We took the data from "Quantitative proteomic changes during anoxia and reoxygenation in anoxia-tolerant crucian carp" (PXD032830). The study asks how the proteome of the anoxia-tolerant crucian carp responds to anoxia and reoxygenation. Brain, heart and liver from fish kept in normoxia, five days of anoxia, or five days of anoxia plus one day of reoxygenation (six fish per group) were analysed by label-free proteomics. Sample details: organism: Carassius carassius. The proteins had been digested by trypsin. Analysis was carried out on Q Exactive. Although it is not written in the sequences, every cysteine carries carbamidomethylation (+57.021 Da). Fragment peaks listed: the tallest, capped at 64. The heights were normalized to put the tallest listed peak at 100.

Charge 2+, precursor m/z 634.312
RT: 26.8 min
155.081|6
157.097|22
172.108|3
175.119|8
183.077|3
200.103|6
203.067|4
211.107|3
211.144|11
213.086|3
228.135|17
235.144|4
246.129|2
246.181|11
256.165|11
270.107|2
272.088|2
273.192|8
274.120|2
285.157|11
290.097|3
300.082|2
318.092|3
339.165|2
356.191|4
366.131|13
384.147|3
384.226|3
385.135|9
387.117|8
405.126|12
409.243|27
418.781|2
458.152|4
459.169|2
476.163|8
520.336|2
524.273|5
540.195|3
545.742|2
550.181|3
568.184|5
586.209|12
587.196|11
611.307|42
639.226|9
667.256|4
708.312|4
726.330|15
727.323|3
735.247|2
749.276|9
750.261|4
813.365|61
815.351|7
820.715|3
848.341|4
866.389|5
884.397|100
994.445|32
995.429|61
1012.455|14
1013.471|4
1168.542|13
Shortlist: {"VGVQASDSDYVK": "99%"}
Mods: none
Theoretical neutral mass: 1266.6092 Da
Explained intensity: 74%
Cleavages seen: 10 of 11
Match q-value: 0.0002
Order not shown by the fragments: V11-K12
Peak assignments:
155.081|6 = ?
157.097|22 = b2
172.108|3 = QA-CO internal
175.119|8 = ?
183.077|3 = ?
200.103|6 = QA internal
203.067|4 = SD internal
211.107|3 = ?
211.144|11 = ?
213.086|3 = ?
228.135|17 = VQ internal
235.144|4 = ?
246.129|2 = ?
246.181|11 = y2
256.165|11 = b3
270.107|2 = ?
272.088|2 = SDS-H2O internal
273.192|8 = ?
274.120|2 = ?
285.157|11 = GVQ internal
290.097|3 = SDS internal
300.082|2 = DSD-H2O internal
318.092|3 = DSD internal
339.165|2 = ?
356.191|4 = GVQA internal
366.131|13 = SDY internal
384.147|3 = ?
384.226|3 = b4
385.135|9 = ?
387.117|8 = ?
405.126|12 = SDSD internal
409.243|27 = y3
418.781|2 = ?
458.152|4 = ?
459.169|2 = ?
476.163|8 = ?
520.336|2 = ?
524.273|5 = y4
540.195|3 = ?
545.742|2 = ?
550.181|3 = ?
568.184|5 = ?
586.209|12 = ?
587.196|11 = ?
611.307|42 = y5
639.226|9 = ?
667.256|4 = ?
708.312|4 = y6-H2O
726.330|15 = y6
727.323|3 = b8-NH3
735.247|2 = ?
749.276|9 = ?
750.261|4 = ?
813.365|61 = y7
815.351|7 = ?
820.715|3 = ?
848.341|4 = ?
866.389|5 = y8-H2O
884.397|100 = y8
994.445|32 = y9-H2O
995.429|61 = y9-NH3
1012.455|14 = y9
1013.471|4 = ?
1168.542|13 = y11